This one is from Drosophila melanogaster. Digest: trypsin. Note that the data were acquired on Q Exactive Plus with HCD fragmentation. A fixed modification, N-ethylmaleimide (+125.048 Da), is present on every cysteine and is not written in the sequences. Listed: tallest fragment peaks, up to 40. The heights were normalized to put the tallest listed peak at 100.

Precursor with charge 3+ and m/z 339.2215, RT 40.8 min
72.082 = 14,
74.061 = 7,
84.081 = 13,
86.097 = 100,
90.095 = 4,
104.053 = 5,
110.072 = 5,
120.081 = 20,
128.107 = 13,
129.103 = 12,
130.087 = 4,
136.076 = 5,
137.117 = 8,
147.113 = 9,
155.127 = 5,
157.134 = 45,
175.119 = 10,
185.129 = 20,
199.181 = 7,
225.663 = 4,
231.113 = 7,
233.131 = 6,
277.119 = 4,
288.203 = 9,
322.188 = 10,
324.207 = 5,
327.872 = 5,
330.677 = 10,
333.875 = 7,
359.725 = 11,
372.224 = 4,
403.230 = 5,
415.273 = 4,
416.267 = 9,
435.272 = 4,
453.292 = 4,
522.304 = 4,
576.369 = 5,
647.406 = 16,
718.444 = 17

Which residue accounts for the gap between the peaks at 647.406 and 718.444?
The spacing of 71.038 matches alanine (A), whose residue mass is 71.037.

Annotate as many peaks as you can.
| m/z | ion |
|---|---|
| 86.097 | imm L/I |
| 157.134 | a2 |
| 185.129 | b2 |
| 718.444 | y7 |
| 647.406 | y6 |
| 359.725 | y7^2+ |
| 416.267 | y8^2+ |
| 137.117 | y1-H2O |
| 155.127 | y1 |
| 324.207 | y6^2+ |
| 576.369 | y5 |

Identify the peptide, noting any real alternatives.
ALIAAGK[Label:13C(6)15N(2)]LDK[Label:13C(6)15N(2)], probability 99%

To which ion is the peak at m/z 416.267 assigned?
Peak at m/z 416.267, assigned y8^2+: the last 8 residues (IAAGKLDK), charge 2+.